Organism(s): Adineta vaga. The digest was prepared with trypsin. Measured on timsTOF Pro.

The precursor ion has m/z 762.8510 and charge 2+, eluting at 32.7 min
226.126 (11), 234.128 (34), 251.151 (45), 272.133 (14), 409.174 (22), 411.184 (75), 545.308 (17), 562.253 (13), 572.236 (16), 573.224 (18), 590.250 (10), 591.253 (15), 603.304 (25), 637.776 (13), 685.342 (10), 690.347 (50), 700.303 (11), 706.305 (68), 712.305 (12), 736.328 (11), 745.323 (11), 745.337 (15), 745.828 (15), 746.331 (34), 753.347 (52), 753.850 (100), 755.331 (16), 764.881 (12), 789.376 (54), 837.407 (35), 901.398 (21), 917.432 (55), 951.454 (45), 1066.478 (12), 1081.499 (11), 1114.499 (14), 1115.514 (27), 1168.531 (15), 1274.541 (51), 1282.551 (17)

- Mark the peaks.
  603.304: y5 | 690.347: y6 +S | 837.407: y7 +F | 951.454: y8 +N | 1114.499: y9 +Y | 1274.541: y10 +C[Carbamidomethyl] | 637.776: y10^2+ | 706.305: y11^2+ +H | 251.151: b2 +LH | 411.184: b3 +C[Carbamidomethyl] | 409.174: b6-18^2+ | 753.850: precursor-18^2+

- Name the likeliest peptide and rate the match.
    LHC[Carbamidomethyl]YNFSGEEIR - near certain

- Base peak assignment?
  The peak at m/z 753.850 is the ion precursor-18^2+, which here means the whole peptide after loss of water.

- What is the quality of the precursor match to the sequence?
  Theoretical m/z = 762.8486, thus error = +3.1 ppm.

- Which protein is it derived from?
  Intraflagellar transport protein 122 homolog (EDS130_LOCUS11735, A0A814CEY3, Adineta ricciae), residues 409 to 420; it is shared, with other genes numbering 2.

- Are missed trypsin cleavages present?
  No site was missed.